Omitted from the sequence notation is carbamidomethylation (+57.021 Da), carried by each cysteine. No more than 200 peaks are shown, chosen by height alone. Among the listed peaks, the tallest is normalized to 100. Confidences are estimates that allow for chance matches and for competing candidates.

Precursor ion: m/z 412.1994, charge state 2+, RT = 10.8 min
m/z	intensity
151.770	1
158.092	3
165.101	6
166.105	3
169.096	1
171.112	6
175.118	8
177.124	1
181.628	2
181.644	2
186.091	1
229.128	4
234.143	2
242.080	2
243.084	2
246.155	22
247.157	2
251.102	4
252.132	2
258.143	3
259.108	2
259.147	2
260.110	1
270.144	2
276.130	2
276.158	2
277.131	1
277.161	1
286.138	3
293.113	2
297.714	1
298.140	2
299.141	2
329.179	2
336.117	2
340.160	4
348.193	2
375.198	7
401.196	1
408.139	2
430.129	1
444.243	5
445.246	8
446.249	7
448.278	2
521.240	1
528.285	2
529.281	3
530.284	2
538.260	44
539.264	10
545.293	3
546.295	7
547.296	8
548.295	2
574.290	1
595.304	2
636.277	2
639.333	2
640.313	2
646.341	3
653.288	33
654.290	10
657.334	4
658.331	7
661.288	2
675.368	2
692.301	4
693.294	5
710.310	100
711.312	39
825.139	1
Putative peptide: LGDYEAR
Chance of being right: 99%
Alternative assignments: none found
PTMs: none
Chemical formula: C35H54N10O13
Monoisotopic mass: 822.3872 Da
Precursor mass error: -3.6 ppm
Matched intensity: 69%
Cleavages seen: 6 of 6
Taxon: Saccharomyces cerevisiae
Observed mass: 822.384 Da
What each peak is:
y1-NH3 158.092
b2 171.112
y1 175.118
y2-NH3 229.128
y2 246.155
y2 iso1 247.157
a3 258.143
b3 286.138
internal-YE 293.113
internal-GDY 336.117
y3 375.198
internal-DYE 408.139
y4 538.260
y4 iso1 539.264
y5 653.288
y5 iso1 654.290
y6-H2O 692.301
y6 710.310
y6 iso1 711.312

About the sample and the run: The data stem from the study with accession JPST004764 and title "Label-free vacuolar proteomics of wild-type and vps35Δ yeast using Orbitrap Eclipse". The sample analysed here came from Saccharomyces cerevisiae. Digested with trypsin. Fragmentation: HCD; instrument: Orbitrap Eclipse.